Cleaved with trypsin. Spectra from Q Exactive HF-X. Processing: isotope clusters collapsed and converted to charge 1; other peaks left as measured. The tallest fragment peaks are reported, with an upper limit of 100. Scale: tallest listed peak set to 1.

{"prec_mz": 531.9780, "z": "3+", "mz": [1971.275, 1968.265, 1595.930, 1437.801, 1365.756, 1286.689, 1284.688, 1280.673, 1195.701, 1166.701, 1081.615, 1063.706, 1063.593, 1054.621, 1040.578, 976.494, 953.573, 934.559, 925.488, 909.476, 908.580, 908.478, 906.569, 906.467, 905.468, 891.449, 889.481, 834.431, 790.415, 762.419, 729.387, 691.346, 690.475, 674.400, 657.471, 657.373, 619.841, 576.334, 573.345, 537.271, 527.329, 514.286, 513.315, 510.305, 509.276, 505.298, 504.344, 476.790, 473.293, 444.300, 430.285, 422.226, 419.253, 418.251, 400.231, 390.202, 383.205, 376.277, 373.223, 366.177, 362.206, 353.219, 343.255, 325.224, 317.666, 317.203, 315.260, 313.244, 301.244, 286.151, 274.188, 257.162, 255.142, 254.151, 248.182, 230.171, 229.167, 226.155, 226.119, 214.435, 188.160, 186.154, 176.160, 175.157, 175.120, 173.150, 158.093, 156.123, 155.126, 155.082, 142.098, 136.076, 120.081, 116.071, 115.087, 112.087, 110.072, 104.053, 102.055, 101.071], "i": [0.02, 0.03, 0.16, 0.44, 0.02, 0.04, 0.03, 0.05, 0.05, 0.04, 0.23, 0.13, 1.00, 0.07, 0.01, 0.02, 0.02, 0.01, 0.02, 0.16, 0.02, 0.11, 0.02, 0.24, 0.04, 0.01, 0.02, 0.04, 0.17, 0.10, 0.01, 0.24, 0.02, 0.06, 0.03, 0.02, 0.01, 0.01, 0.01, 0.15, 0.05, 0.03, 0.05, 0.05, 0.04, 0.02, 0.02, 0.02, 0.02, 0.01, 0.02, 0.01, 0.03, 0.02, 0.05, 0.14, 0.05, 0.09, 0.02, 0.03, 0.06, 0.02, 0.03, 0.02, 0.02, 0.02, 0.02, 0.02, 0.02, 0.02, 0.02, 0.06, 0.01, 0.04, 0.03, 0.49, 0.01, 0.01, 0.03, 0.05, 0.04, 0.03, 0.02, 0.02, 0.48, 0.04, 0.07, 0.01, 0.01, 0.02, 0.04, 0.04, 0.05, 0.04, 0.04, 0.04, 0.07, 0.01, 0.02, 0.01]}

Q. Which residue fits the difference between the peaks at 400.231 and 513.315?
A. The two peaks differ by 113.084; this matches leucine or isoleucine (L/I), residue mass 113.084.

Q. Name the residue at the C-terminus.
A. Arginine (R).

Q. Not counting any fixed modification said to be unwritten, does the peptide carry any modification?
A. Yes, namely a TMT 6/10/11-plex tag on the N-terminus and a TMT 6/10/11-plex tag on K2.

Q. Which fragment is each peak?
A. 175.120: y1 +R; 400.231: y3 +PQ; 513.315: y4 +I; 257.162: y4^2; 729.387: y6 +SE; 476.790: b4^2; 1081.615: b5 +E; 158.093: y1-17; 286.151: y2-17; 383.205: y3-17; 934.559: b4-18; 690.475: a2; 101.071: immonium Q; 102.055: immonium E; 104.053: immonium M; 112.087: immonium R-17; 120.081: immonium F; 230.171: intact tag

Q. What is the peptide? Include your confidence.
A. [TMT6plex]-MK[TMT6plex]FSEIPQR
Posterior probability: 99%